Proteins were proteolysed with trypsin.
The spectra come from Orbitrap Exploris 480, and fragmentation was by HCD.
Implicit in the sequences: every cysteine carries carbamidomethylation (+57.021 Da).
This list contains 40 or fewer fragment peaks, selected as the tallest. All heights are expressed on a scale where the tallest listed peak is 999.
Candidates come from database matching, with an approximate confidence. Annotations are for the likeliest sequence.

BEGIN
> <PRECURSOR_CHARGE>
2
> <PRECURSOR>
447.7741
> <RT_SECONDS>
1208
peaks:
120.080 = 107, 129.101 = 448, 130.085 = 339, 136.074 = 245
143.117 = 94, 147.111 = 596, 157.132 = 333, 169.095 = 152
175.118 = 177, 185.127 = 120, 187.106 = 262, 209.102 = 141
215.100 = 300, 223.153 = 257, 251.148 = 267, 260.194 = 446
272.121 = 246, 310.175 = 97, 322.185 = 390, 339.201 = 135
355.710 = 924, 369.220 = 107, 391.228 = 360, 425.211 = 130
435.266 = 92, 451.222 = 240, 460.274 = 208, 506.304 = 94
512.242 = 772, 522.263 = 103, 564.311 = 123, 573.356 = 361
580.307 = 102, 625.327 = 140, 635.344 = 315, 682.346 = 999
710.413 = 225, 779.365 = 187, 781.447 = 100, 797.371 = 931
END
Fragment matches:
mz,ion
147.111,y1
260.194,y2
460.274,y4
573.356,y5
710.413,y6
355.710,y6²⁺
781.447,y7
391.228,y7²⁺
185.127,b2
322.185,b3
435.266,b4
506.304,b5
635.344,b6
129.101,y1-H2O
130.085,y1-NH3
157.132,a2
209.102,AH internal
223.153,HL-CO internal
251.148,HL internal
451.222,HLAE internal
Candidates:
#1 LAHLAEIK - 99%
Monoisotopic mass: 893.5335 Da
Precursor mass error: +0.2 ppm
Bond coverage: 7 of 7
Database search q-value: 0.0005
Observed mass: 893.534 Da
Order not shown by the fragments: none